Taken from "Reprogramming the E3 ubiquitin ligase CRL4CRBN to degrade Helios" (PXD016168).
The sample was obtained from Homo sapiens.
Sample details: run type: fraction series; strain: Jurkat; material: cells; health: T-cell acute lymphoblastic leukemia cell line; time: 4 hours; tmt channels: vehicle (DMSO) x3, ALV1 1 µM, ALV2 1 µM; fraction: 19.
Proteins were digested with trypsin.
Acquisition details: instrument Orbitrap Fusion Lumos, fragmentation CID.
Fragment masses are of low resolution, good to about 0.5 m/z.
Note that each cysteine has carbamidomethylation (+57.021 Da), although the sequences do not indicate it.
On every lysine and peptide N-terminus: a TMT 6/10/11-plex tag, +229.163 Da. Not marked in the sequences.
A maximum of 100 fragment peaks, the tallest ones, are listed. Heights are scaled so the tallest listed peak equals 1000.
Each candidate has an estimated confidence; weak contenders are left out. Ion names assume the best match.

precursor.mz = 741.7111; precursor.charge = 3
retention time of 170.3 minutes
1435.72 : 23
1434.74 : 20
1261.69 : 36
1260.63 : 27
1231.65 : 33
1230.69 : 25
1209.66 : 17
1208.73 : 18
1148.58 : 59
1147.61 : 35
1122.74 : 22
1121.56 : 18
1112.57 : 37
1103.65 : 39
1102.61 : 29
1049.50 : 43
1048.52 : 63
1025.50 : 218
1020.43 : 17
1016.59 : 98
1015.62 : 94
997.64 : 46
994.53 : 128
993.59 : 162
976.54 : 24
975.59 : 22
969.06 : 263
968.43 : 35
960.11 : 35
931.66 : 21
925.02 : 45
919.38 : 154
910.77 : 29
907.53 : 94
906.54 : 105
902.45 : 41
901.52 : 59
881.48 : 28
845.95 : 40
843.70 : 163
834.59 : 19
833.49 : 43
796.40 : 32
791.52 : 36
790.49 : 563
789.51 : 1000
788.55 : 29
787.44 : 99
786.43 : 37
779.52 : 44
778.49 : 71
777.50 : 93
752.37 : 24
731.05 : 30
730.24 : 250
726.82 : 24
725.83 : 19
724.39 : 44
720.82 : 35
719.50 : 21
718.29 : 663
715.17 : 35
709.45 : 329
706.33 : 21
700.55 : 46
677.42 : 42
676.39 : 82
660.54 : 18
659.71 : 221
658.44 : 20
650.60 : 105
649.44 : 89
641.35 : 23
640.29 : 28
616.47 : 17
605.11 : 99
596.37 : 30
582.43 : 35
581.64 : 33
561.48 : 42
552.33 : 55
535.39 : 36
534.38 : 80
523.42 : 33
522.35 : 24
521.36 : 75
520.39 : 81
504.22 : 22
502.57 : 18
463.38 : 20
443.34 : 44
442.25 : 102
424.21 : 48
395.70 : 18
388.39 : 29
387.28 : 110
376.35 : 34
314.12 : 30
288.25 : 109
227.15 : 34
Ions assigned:
* 288.25 = y2+
* 387.28 = y3+
* 534.38 = y4+
* 649.44 = y5+
* 777.50 = y6+
* 906.54 = y7+
* 993.59 = y8+
* 1121.56 = y9+
* 1208.73 = y10+
* 605.11 = y10++
* 1434.74 = y12+
* 718.29 = y12++
* 676.39 = b4+
* 789.51 = b5+
* 1015.62 = b7+
* 1102.61 = b8+
* 1230.69 = b9+
* 659.71 = b10++
* 919.38 = b14++
* 1025.50 = b16++
* 975.59 = y8-H2O+
* 976.54 = y8-NH3+
* 1103.65 = y9-H2O+
* 997.64 = b7-H2O+
* 650.60 = b10-H2O++
* 388.39 = y3+ isotope
* 535.39 = y4+ isotope
* 677.42 = b4+ isotope
* 790.49 = b5+ isotope
* 994.53 = y8+ isotope
* 1209.66 = y10+ isotope
Possible peptides:
  SLMDIPESQSEQDFVLR 0.99
Formula: C93[13C]4H156N23[15N]O33S
Monoisotopic mass: 2222.1092 Da
Precursor error: +1.0 ppm
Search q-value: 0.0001
Order taken from the database: S1-D4, P6-E7